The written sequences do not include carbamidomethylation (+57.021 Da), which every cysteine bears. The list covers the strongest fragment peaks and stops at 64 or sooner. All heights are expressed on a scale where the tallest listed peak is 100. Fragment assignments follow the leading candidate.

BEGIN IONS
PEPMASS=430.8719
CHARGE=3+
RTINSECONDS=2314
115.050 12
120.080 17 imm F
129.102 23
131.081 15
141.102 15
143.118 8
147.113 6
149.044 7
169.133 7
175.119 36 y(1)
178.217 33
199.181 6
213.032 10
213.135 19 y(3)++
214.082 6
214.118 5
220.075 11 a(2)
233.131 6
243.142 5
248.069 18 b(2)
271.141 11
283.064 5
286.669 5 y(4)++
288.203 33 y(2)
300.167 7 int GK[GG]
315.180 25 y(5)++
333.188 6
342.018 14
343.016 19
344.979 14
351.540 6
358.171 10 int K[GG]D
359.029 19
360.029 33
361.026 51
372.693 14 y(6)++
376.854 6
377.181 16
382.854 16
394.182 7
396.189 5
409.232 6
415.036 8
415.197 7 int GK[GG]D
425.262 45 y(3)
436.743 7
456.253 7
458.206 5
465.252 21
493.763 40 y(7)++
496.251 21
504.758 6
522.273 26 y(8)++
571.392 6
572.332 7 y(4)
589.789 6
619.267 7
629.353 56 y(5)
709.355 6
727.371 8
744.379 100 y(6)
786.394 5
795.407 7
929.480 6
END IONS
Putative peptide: SCGK[GG]DGFHIR [99%]
Mods: a diglycine remnant of ubiquitin on K4; Elemental formula: C53H83N19O17S; Precursor mass error: +0.3 ppm; Cleavages seen: 8 of 9; Protein: Large ribosomal subunit protein uL16 (RPL10, P27635); Location: 79-88; Observed mass: 1289.594 Da; Residues the ladder does not order: S1-C2

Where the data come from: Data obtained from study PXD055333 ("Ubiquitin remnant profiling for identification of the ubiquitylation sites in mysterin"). The origin of the sample is Homo sapiens. The enzyme used for digestion was trypsin. Fragmentation: HCD; instrument: Orbitrap Fusion Lumos.